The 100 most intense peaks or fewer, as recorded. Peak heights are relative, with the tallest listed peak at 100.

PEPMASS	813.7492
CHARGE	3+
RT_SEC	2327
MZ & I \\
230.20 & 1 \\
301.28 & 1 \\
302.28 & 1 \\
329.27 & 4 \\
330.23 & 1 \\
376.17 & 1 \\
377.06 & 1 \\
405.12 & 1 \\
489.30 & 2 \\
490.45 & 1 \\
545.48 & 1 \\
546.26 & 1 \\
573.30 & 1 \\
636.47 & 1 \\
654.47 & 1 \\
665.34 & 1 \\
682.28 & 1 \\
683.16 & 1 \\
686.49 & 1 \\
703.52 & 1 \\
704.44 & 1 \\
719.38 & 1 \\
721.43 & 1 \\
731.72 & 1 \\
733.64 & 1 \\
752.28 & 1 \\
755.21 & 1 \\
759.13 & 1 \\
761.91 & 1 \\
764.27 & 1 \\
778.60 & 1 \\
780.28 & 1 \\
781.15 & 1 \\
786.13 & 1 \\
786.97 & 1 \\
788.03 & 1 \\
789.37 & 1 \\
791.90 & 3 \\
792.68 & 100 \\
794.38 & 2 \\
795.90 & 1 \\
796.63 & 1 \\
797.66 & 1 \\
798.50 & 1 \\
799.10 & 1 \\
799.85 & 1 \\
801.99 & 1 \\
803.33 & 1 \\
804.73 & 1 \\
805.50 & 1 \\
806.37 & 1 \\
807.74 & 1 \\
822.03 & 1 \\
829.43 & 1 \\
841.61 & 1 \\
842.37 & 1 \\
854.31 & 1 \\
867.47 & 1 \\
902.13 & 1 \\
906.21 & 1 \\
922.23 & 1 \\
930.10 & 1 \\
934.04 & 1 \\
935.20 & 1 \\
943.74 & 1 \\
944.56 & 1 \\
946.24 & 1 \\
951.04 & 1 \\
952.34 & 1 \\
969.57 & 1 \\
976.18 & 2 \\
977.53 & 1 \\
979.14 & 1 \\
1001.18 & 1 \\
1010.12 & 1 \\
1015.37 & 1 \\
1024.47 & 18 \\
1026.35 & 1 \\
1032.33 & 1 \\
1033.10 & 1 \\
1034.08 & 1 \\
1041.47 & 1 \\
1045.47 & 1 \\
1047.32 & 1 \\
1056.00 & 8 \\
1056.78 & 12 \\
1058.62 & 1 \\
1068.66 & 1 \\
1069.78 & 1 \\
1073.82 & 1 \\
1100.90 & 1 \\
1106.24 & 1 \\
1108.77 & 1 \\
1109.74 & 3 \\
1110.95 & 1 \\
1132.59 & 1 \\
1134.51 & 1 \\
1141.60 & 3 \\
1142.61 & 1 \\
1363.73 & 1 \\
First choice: (tmt)-VPFC(cam)PM(ox)VGSEVYSTEIK(tmt) + a sodium ion in place of a proton (+21.982 Da) (site open)
Certainty: 0.40
Other possibilities: another sequence or form 0.60
Peak identities: 1056.00 y16^2, 329.27 b1, 1024.47 b16-17^2

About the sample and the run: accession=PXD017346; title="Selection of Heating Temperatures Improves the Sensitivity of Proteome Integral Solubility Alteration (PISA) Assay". The sample was prepared from Homo sapiens. Conditions of this sample: material: cell line lysate. Cleaved with trypsin. Measured on Orbitrap Fusion (CID). Fragment m/z values are accurate only to about 0.5.